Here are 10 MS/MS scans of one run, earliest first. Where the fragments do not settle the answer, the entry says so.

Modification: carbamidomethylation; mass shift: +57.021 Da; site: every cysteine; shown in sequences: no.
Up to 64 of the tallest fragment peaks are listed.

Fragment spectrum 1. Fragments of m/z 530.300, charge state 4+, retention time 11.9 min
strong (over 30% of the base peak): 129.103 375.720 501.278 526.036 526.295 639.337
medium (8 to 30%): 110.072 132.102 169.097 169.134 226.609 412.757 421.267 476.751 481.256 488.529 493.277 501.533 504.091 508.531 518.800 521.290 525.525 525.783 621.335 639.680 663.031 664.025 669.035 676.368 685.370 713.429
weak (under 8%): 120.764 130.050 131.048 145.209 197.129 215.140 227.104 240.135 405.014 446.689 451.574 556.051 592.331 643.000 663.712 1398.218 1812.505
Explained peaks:
* 132.10 = y1 +L
* 375.72 = y7 2+
* 476.75 = y9 2+ +SD
* 639.34 = y12 2+ +PVE
* 621.34 = y17 3+
* 664.03 = y18 3+ +K
* 129.10 = b2 2+ +KK
* 713.43 = b6
* 421.27 = b7 2+ +K
* 663.03 = b18 3+
* 215.14 = y2-H2O
* 412.76 = b7-NH3 2+
* 676.37 = b12-NH3 2+
* 526.04 = prec-NH3 4+
* 169.13 = internal PV-CO
* 197.13 = internal PV
Top hit: KKKQAEKPVESDSKKSSTL [fairly confident, 90%]
Modifications: none | Backbone bonds with an ion: 7 of 18

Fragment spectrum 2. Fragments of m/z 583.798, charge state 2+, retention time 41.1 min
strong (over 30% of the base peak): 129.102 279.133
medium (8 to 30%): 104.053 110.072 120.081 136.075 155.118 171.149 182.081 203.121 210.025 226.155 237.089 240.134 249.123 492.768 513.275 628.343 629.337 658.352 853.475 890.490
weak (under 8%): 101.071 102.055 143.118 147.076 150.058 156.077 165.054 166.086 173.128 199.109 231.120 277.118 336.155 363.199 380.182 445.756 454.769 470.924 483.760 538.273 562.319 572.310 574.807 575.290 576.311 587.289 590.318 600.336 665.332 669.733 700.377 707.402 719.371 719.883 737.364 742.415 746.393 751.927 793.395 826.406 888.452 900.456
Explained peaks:
* 182.08 = y1 +Y
* 279.13 = y2 +P
* 380.18 = y3 +T
* 231.12 = b2 +VM
* 587.29 = b5 +NKN
* 700.38 = b6 +I
* 888.45 = b8 +ST
* 203.12 = a2
* 575.29 = prec-NH3 2+
* 104.05 = immonium M
* 136.08 = immonium Y
Top hit: VMNKNISTPY [fairly confident, 90%]
Modifications: none | Backbone bonds with an ion: 6 of 9

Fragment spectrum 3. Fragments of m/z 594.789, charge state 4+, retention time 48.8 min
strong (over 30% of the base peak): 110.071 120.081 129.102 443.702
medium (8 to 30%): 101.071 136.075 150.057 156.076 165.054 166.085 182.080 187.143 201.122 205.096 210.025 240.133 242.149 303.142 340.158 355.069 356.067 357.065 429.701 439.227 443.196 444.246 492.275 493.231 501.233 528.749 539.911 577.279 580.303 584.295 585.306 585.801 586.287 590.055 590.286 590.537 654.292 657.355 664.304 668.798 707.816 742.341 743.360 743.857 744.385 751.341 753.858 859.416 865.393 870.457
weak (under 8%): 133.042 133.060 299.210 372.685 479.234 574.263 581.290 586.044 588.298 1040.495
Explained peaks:
* 166.09 = y1 +F
* 303.14 = y2 +H
* 654.29 = y5 +HVD
* 584.30 = y10 2+
* 664.30 = y11 2+ +C
* 707.82 = y12 2+ +S
* 751.34 = y13 2+ +S
* 501.23 = y13 3+
* 865.39 = y15 2+ +DI
* 439.23 = y7-H2O 2+
* 742.34 = y13-H2O 2+
* 240.13 = b2-H2O
* 372.69 = b6-H2O 2+
* 590.29 = prec-H2O 4+
* 590.54 = prec-NH3 4+
* 101.07 = immonium Q
* 110.07 = immonium H
* 120.08 = immonium F
* 133.04 = immonium C(cam)
Top hit: EKNFKDISSCSQGIKHVDHF [fairly confident, 90%]
Modifications: only the fixed ones | Backbone bonds with an ion: 8 of 19

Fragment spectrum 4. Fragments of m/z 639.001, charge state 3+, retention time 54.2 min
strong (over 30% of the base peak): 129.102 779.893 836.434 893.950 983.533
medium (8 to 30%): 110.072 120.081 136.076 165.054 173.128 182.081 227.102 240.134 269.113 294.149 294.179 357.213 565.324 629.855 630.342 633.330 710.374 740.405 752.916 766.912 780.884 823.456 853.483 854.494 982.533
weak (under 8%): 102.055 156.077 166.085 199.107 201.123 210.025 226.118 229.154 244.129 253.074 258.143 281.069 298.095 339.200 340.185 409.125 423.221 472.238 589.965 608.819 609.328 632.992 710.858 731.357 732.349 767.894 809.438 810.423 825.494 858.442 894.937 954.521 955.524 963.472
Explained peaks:
* 166.09 = y1 +F
* 609.33 = y5
* 963.47 = y8 +PQE
* 608.82 = y10 2+ +PR
* 731.36 = y12 2+ +MN
* 779.89 = y13 2+ +P
* 836.43 = y14 2+ +L
* 893.95 = y15 2+ +D
* 244.13 = b2 +KD
* 357.21 = b3 +L
* 226.12 = b2-H2O
* 227.10 = b2-NH3
* 339.20 = b3-H2O
* 340.19 = b3-NH3
* 632.99 = prec-H2O 3+
* 633.33 = prec-NH3 3+
* 102.06 = immonium E
* 120.08 = immonium F
Top hit: KDLPMNPRPQESRTVF [confident, 99%]
Modifications: none | Backbone bonds with an ion: 8 of 15

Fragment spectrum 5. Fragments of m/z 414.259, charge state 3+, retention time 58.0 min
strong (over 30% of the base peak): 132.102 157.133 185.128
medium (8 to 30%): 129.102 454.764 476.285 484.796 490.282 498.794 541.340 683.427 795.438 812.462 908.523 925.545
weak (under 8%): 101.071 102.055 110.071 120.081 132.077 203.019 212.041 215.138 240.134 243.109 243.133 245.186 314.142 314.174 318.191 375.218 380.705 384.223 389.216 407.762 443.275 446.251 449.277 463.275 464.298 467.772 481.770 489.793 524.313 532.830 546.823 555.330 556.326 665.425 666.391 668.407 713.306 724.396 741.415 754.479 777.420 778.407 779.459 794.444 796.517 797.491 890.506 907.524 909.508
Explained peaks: no ion series assigned
Top hit: no confident match

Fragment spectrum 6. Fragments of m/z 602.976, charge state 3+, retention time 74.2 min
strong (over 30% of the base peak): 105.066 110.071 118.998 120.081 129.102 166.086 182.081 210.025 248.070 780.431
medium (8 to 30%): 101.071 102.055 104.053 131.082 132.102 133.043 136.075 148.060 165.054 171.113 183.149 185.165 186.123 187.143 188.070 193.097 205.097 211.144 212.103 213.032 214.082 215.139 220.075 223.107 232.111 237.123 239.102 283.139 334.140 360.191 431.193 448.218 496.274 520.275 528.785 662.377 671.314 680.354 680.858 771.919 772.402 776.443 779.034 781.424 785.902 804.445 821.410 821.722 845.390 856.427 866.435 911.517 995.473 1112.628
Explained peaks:
* 166.09 = y1 +F
* 237.12 = y2 +A
* 448.22 = y4 +PN
* 780.43 = y15 2+
* 248.07 = b2 +SC
* 680.35 = b13 2+
* 785.90 = b15 2+ +PN
* 334.14 = y3-NH3
* 431.19 = y4-NH3
* 771.92 = y15-NH3 2+
* 220.08 = a2
* 283.14 = internal PNA
* 120.08 = immonium F
* 133.04 = immonium C(cam)
* 680.86 = b13 2+ isotope
Top hit: SCGADGTLKTRVLPNAF [fairly confident, 90%]
Modifications: only the fixed ones | Backbone bonds with an ion: 4 of 16

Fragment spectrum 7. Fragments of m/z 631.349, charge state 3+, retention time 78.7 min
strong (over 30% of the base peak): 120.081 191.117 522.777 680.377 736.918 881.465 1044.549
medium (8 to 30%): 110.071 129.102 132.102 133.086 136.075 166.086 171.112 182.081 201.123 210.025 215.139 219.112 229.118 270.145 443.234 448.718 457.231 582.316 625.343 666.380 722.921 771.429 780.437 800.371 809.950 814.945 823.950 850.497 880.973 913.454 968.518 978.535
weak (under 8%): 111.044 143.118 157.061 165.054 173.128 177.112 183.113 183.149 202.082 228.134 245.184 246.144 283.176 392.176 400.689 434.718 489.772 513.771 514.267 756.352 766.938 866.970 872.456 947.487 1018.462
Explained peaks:
* 132.10 = y1 +L
* 246.14 = y2 +N
* 582.32 = b10 2+
* 680.38 = b12 2+ +PV
* 736.92 = b13 2+ +L
* 780.44 = b14 2+ +S
* 823.95 = b15 2+ +S
* 880.97 = b16 2+ +N
* 228.13 = y2-H2O
* 229.12 = y2-NH3
* 771.43 = b14-H2O 2+
* 814.95 = b15-H2O 2+
* 872.46 = b16-NH3 2+
* 625.34 = prec-H2O 3+
Top hit: NRTPQAPRLEPVLSSNL [fairly confident, 90%]
Modifications: none | Backbone bonds with an ion: 6 of 16

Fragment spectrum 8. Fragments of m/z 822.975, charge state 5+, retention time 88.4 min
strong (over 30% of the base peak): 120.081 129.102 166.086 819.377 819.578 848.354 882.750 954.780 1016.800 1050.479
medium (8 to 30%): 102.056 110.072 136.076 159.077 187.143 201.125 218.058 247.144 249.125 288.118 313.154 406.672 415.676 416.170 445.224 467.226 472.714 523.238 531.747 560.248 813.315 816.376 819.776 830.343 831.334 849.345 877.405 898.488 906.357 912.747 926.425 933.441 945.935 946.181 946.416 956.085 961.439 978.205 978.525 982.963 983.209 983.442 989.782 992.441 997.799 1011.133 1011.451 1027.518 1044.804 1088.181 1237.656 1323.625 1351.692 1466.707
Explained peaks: no ion series assigned
Top hit: no confident match

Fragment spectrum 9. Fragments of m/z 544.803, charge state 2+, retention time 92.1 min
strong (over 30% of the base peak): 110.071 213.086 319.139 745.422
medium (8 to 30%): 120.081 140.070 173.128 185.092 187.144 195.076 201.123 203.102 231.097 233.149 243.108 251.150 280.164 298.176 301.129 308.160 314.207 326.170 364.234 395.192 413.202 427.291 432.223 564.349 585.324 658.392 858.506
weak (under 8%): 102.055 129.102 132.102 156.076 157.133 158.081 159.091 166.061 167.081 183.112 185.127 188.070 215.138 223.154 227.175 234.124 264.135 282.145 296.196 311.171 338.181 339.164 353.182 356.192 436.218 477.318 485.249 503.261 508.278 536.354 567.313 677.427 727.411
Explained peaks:
* 319.14 = y2 +HY
* 432.22 = y3 +I
* 658.39 = y5 +LI
* 745.42 = y6 +S
* 858.51 = y7 +I
* 231.10 = b2 +ET
* 301.13 = y2-H2O
* 727.41 = y6-H2O
* 213.09 = b2-H2O
* 326.17 = b3-H2O
* 413.20 = b4-H2O
* 102.06 = a1
* 203.10 = a2
* 173.13 = internal IS-CO
* 183.11 = internal IS-H2O
* 187.14 = internal TI-CO
* 201.12 = internal IS
* 215.14 = internal TI
* 223.15 = internal IH-CO
* 227.18 = internal LI
* 251.15 = internal IH
* 296.20 = internal ISL-H2O
* 314.21 = internal ISL
* 364.23 = internal IIH
* 427.29 = internal ISLI
* 477.32 = internal LIIH
* 110.07 = immonium H
Top hit: ETISLIIHY [fairly confident, 95%]
Modifications: none | Backbone bonds with an ion: 5 of 8

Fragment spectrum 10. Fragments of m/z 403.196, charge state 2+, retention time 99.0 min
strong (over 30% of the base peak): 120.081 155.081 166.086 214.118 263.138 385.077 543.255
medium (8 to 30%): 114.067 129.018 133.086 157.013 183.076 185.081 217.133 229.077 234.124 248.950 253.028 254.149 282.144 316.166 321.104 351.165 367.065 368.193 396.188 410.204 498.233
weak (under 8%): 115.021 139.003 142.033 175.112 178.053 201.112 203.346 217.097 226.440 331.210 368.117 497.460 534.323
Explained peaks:
* 166.09 = y1 +F
* 263.14 = y2 +P
* 410.20 = y3 +F
* 183.08 = b2 +(pyro)-QA
* 282.14 = b3 +V
* 396.19 = b4 +N
* 543.26 = b5 +F
* 155.08 = a2
* 254.15 = a3
* 368.19 = a4
* 214.12 = internal VN
* 120.08 = immonium F
Top hit: (pyro)-QAVNFPF [fairly confident, 90%]
Modifications: cyclisation to pyroglutamate on the N-terminus | Backbone bonds with an ion: 5 of 6

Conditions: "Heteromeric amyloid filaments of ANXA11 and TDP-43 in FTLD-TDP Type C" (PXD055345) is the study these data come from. The sample material stems from Homo sapiens. Experimental condition: material: prefrontal cortex, sarkosyl-insoluble filament extract; clinical group: FTLD-TDP type C; extract: sarkosyl-insoluble, chymotrypsin digest; fraction: 4. Digestion protease: chymotrypsin. Fragmentation was carried out by HCD, with Q Exactive Plus as the instrument.